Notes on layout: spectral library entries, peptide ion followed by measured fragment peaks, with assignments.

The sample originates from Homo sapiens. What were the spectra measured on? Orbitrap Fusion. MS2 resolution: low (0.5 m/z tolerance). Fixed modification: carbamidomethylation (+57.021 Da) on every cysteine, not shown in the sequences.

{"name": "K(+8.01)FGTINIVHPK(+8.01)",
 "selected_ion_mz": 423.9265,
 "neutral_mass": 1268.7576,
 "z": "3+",
 "peakList": [[727.39,169],[726.40,222],[715.43,86,"y6"],[652.42,105],[633.37,155],[625.43,146],[601.37,106,"y5"],[585.43,87],[569.38,250],[555.34,111,"b5"],[553.54,250],[537.30,96],[528.53,93],[520.36,82],[519.33,94],[498.24,163],[497.32,162],[496.70,306],[488.28,223,"y4"],[464.22,97],[456.26,88],[442.27,180,"b4"],[389.19,215,"y3"],[375.24,82],[371.17,147,"y3-H2O"],[368.17,113],[353.25,90],[350.26,176],[341.23,82,"b3"],[332.18,117],[266.18,101,"b2-H2O"],[252.17,667,"y2"],[249.15,123],[248.12,112],[238.15,101],[237.13,256],[235.13,184],[234.26,184],[228.09,90],[220.13,101],[217.20,85],[215.19,93],[205.10,100],[204.14,108],[203.14,89],[201.14,153],[200.14,94],[195.11,84],[187.11,451],[185.14,466],[183.10,100],[173.12,100],[169.19,118],[167.10,131],[165.99,97],[159.09,93],[155.09,218,"y1"],[147.04,114],[143.11,154],[137.13,999,"y1-H2O"],[136.12,639],[130.03,90],[129.08,95],[120.12,507,"imm F"]]}
Confidence: 0.99

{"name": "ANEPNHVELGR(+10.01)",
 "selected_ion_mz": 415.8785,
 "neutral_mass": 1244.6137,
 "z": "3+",
 "peakList": [[931.48,190,"y8"],[834.46,220,"y7"],[721.37,178,"y6 isotope"],[720.43,431,"y6"],[590.35,156],[584.35,284,"y5 isotope"],[583.34,997,"y5"],[556.28,280],[521.93,311],[485.25,253,"y4 isotope"],[484.25,999,"y4"],[466.23,341,"y8^2"],[460.12,141],[457.88,271],[432.15,217],[429.17,210],[428.24,594],[423.29,138],[409.13,248],[401.29,154],[400.44,469],[391.83,168],[382.23,149],[375.19,179],[365.52,137],[360.63,447,"y6^2"],[355.20,601,"y3"],[349.15,145],[332.18,187,"b6^2"],[283.12,134],[263.13,135],[262.15,531],[252.08,258],[249.09,148],[244.11,193],[242.09,296,"y2"],[235.08,227],[229.17,233],[228.23,165],[227.07,203],[226.12,249],[224.10,255,"y2-H2O"],[216.10,329],[212.16,180],[209.15,325],[201.11,213],[200.15,211],[199.08,227],[195.09,168],[186.04,405],[185.10,529,"y1"],[184.08,175],[183.12,197],[181.11,215],[169.03,469,"b2-NH3"],[167.10,351,"y1-H2O"],[155.08,285],[147.07,374],[141.10,506],[137.11,204],[136.07,553],[130.07,361],[129.12,698],[120.11,190]]}
Confidence: 0.99

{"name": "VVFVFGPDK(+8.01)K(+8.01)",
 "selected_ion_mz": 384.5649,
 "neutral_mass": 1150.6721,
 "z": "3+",
 "peakList": [[953.55,14,"y8"],[807.48,23,"y7 isotope"],[806.51,67,"y7"],[708.39,58,"y6 isotope"],[707.43,233,"y6"],[706.46,23],[689.46,28,"y6-H2O"],[571.30,31],[561.33,30,"y5 isotope"],[560.36,171,"y5"],[559.57,28],[553.34,30],[542.32,28,"y5-H2O"],[504.30,13,"y4 isotope"],[503.32,95,"y4"],[485.31,19],[424.22,29],[418.29,14],[417.26,55,"a4"],[407.23,15,"y3 isotope"],[406.22,107,"y3"],[389.16,14,"y3-H2O isotope"],[388.19,40,"y3-H2O"],[367.22,18],[354.30,13],[350.11,20],[349.19,132],[348.21,10],[346.17,44,"b3"],[331.21,46],[304.18,12],[302.16,12],[301.18,17],[291.22,175,"y2"],[290.24,18],[284.25,12],[273.27,63,"y2-H2O"],[271.10,16],[270.11,99],[252.11,71,"y4^2"],[248.09,23],[247.12,150],[234.12,33],[231.10,11],[220.12,72],[219.17,542],[217.08,11],[214.11,12],[213.08,91],[205.11,21],[200.12,14],[199.12,95,"b2"],[185.06,15],[177.10,12],[172.14,32],[171.14,309,"a2"],[155.11,99,"y1"],[137.15,281,"y1-H2O or y2-H2O^2"],[136.16,17],[127.07,46],[121.08,79],[120.18,999,"imm F"],[108.20,12]]}
Confidence: 0.99